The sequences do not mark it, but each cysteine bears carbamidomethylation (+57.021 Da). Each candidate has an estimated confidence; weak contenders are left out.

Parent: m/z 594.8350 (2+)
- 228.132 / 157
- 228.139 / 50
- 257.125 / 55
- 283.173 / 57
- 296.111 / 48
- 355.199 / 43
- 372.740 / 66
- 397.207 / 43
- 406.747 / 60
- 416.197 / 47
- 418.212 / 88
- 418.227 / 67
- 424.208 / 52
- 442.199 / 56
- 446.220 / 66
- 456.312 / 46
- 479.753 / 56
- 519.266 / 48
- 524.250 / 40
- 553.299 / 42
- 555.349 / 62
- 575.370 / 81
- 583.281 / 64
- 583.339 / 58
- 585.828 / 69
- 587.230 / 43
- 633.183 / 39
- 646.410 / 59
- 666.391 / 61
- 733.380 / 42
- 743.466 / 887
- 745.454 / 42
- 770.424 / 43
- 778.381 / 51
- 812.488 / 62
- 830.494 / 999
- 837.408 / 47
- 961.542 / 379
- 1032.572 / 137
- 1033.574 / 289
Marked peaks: 830.494: y8, 743.466: y7, 961.542: y9, 228.132: b3, 1032.572: y10, 575.370: y5, 585.828: parent-H2O 2+, 812.488: y8-H2O, 406.747: y8-H2O 2+, 646.410: y6, 456.312: y4-H2O
Call: GVAMSPATLLTK
Assignment confidence: 99%
Close rivals: none in contention
Mods: none
Molecular formula: C52H93N13O16S
Error: -2.5 ppm
Backbone bonds with an ion: 6 of 11
Protein match: Argininosuccinate synthase (argG, B8GXL9)
Precursor neutral mass: 1187.655 Da
Order not shown by the fragments: G1-V2, T8-K12

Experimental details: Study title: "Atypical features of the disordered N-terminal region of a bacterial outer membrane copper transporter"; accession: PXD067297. Source organism: Caulobacter vibrioides NA1000. Conditions of this sample: strain: NA1000; medium: PYE. The protein sample was treated with trypsin for digestion. Acquisition was done on timsTOF Pro.